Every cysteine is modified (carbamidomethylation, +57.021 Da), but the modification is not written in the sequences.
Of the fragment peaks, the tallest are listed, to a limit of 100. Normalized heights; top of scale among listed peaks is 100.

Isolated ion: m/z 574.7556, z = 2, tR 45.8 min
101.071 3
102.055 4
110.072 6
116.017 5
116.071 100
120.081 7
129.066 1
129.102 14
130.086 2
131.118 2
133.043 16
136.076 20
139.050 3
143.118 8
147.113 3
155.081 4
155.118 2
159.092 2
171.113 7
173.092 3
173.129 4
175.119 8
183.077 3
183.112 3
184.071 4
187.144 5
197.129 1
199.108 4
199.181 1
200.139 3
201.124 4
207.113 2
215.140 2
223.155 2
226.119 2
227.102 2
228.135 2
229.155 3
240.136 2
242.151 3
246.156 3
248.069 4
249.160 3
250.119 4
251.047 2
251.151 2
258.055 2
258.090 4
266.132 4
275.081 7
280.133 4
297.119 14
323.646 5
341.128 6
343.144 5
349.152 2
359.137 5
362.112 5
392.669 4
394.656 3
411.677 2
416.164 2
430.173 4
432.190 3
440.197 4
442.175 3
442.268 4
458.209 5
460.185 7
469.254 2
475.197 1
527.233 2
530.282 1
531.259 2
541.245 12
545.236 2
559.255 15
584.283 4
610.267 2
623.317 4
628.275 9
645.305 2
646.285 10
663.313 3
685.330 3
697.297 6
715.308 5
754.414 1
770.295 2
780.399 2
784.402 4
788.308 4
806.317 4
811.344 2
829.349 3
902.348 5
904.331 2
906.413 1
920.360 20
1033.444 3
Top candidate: TPCTVSCNIP
Reliability: near certain
PTMs: only the fixed ones; Error: -3.1 ppm; Intensity explained: 53%; Cleavages seen: 8 of 9; Protein: Fibrinogen beta chain (FGB, A0ABI7Z0Z5); Location: 265-274; Measured neutral mass: 1147.497 Da; Specificity: one end was not made by the enzyme; Order not shown by the fragments: T1-P2
Fragment matches:
116.07  y1
920.36  b8
133.04  Imm-C(cam)
559.26  b5
541.25  b5-H2O
646.29  b6
628.28  b6-H2O
275.08  int CN
460.19  b4
171.11  a2
341.13  b3-H2O
458.21  int PCTV
902.35  b8-H2O
359.14  b3
362.11  int SCN
248.07  int SC
173.13  int TV-CO
806.32  b7
199.11  b2
788.31  b7-H2O
258.09  int PC
201.12  int TV
183.11  int TV-H2O
1033.44  b9
200.14  int NI-CO
229.16  y2
432.19  a4
442.18  b4-H2O
531.26  a5
228.14  int NI
545.24  int PCTVS
475.20  int SCNI

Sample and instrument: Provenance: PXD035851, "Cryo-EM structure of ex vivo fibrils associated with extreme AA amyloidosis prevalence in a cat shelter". Material from Felis catus was analysed. Kidney amyloid fibrils extracted by collagenase digestion, Tris-EDTA homogenisation and water extraction; urea/DTT solubilised, alkylated, trypsin digested, C18 cleanup; nanoLC C18 70 min gradient, Q Exactive positive mode, top-10 HCD DDA. Sample details: strain: domestic short hair; material: kidney; health: AA amyloidosis with renal failure; setting: animal shelter. Proteolysis: trypsin. Setup: Q Exactive, HCD.